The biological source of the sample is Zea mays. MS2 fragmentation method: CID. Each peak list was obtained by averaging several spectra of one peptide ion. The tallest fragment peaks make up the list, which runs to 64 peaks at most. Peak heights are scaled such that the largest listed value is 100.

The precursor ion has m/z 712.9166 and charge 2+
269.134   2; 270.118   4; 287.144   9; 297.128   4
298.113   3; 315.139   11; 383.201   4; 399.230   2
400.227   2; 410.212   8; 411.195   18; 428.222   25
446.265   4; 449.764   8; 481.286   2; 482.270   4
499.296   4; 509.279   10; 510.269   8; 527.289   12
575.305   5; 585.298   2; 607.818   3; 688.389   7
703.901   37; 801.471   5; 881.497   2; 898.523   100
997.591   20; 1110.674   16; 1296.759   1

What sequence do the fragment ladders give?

Since the precursor at m/z 712.9166 has charge 2+, its neutral mass is 1423.819 Da.

Starting from water plus a proton (19.018), the y series reads from the C-terminus:
y 446.265: +427.247 = residues not identified by this step
y 575.305: +129.040 = E
y 688.389: +113.084 = L/I
y 801.471: +113.082 = L/I
y 898.523: +97.052 = P
y 997.591: +99.068 = V
y 1110.674: +113.083 = L/I
y 1296.759: +186.085 = W
The last y ion falls 128.07 short of MH+, which corresponds to Q

b ladder, read from the N-terminal end, beginning with a proton (1.007):
b2 315.139: +314.132 = a gap that may be Q + W (this step gives no order)
b3 428.222: +113.083 = L/I
b4 527.289: +99.067 = V

Combined: QWLVPLLE<427.247>. These steps give only the mass of each gap. Mass does not tell L from I, so L stands for either.

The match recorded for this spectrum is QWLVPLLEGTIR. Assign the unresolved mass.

GTIR weighs 427.254, for the gap of 427.247.
Peptide mass: 1423.819 Da (calculated).

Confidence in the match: 99%
Annotation: a2 287.144, b2-H2O 297.128, b2-NH3 298.113, b2 315.139, int. WLV 399.230, a3 400.227, b3-H2O 410.212, b3-NH3 411.195, b3 428.222, y4 446.265, y8²⁺ 449.764, y9²⁺ 499.296, b4-H2O 509.279, b4-NH3 510.269, b4 527.289, y5 575.305, y6 688.389, p-H2O²⁺ 703.901, y7 801.471, y8-NH3 881.497, y8 898.523, y9 997.591, y10 1110.674, y11 1296.759